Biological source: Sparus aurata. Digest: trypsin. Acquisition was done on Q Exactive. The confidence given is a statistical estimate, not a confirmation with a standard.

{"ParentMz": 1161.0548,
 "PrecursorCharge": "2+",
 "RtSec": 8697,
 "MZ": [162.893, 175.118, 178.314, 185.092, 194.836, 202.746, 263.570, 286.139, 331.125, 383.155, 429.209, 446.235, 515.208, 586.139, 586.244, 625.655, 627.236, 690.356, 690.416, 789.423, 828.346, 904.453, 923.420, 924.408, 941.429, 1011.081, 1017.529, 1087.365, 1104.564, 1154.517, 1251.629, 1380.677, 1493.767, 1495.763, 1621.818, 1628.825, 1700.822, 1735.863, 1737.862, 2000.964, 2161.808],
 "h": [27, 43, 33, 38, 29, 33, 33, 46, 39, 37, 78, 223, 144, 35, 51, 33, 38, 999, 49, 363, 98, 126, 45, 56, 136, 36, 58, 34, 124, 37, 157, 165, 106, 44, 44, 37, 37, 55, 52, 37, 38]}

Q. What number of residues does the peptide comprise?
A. It contains 22 residues.

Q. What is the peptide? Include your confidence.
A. [Acetyl]-AATDGGANQLEFSLDVPFPSSR (0.99)

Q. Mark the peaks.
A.
y1+: 175.118
y4+: 446.235
y6+: 690.356
y7+: 789.423
y8+: 904.453
y9+: 1017.529
y10+: 1104.564
y11+: 1251.629
y12+: 1380.677
y13+: 1493.767
y14+: 1621.818
y15+: 1735.863
b2+: 185.092
b3+: 286.139
b6+: 515.208
b7+: 586.244
b9+: 828.346
b10+: 941.429
y4-NH3+: 429.209
b4-H2O+: 383.155
b10-H2O+: 923.420
b10-NH3+: 924.408
TDGG internal: 331.125

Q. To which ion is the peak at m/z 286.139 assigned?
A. m/z 286.139, ion b3+, the first 3 residues (AAT), charge 1+.

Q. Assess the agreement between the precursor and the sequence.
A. Taking 1161.0559 as the calculated m/z, the error equals -0.9 ppm.